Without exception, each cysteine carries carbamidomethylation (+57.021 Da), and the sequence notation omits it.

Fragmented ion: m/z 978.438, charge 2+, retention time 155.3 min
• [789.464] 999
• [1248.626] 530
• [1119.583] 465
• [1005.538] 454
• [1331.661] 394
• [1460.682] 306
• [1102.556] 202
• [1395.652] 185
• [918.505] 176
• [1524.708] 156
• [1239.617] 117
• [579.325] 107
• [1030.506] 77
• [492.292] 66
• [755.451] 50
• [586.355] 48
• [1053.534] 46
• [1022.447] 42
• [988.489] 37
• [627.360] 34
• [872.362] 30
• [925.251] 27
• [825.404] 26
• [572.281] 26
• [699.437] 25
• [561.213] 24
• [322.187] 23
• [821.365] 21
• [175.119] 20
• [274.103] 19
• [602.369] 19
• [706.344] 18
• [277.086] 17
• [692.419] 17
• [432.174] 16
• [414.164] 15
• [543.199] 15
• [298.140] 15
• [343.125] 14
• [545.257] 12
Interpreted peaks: 175.119 -> y1 +R, 322.187 -> y2 +F, 492.292 -> y4 +GL, 579.325 -> y5 +S, 692.419 -> y6 +L, 789.464 -> y7 +P, 918.505 -> y8 +E, 1005.538 -> y9 +S, 1119.583 -> y10 +N, 1248.626 -> y11 +E, 1395.652 -> y12 +M(+15.99), 1524.708 -> y13 +E, 274.103 -> b3 +SAD, 432.174 -> b5 +SA, 561.213 -> b6 +E, 1102.556 -> y10-NH3, 1331.661 -> y12-CH4SO, 343.125 -> b4-H2O, 414.164 -> b5-H2O, 543.199 -> b6-H2O, 277.086 -> internal EM(+15.99)
Best candidate: SADSAEM(+15.99)ENSEPLSGLFR
Reliability: high, 99%
Formula: C80H126N22O33S | Monoisotopic mass: 1954.8578 Da | Explained intensity: 80% | Backbone bonds with an ion: 13 of 17 | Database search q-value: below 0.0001

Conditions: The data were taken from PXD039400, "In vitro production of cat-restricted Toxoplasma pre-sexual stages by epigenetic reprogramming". Species in the dataset: Homo sapiens and Toxoplasma gondii RH. Proteolysis: trypsin. Instrument for these spectra: Q Exactive HF.